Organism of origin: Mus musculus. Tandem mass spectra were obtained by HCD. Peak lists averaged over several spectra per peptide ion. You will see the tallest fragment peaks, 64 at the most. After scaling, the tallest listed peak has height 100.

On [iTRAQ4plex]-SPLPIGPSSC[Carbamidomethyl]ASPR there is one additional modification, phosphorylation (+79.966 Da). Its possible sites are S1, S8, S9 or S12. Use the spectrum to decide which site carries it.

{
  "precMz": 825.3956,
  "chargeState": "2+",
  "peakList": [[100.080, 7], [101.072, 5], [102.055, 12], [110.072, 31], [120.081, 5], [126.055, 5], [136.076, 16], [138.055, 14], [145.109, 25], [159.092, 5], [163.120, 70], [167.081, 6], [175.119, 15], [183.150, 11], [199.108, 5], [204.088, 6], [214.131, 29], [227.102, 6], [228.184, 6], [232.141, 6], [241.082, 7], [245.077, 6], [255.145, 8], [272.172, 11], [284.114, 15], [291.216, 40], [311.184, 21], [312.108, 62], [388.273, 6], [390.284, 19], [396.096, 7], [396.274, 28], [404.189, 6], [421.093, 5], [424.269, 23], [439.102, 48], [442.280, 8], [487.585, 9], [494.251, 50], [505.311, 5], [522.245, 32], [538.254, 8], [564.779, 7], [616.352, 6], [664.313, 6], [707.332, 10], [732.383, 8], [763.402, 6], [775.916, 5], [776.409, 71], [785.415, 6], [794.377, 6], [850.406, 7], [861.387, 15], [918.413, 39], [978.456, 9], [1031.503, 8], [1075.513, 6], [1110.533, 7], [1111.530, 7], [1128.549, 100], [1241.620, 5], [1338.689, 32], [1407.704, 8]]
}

The site is S1: [iTRAQ4plex]-S[Phospho]PLPIGPSSC[Carbamidomethyl]ASPR. Ion(s) b1 at 312.108, y9 at 918.413 and y11 at 1128.549: match for S1, no match for S8. Looking at b1 at 312.108, y9 at 918.413 and y11 at 1128.549, the match is with S1, not with S9. A fit to b1 at 312.108, y9 at 918.413 and y11 at 1128.549 is obtained with S1 and not with S12.

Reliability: very strong
Annotation:
- 145.109: cleaved tag
- 175.119: y1
- 255.145: y2-NH3
- 272.172: y2
- 284.114: a1
- 311.184: b2-H3PO4
- 312.108: b1
- 424.269: b3-H3PO4
- 494.251: a3
- 522.245: b3
- 564.779: y11++
- 732.383: b5
- 776.409: precursor-H3PO4++
- 861.387: y8
- 918.413: y9
- 1031.503: y10
- 1110.533: y11-H2O
- 1111.530: y11-NH3
- 1128.549: y11
- 1338.689: y13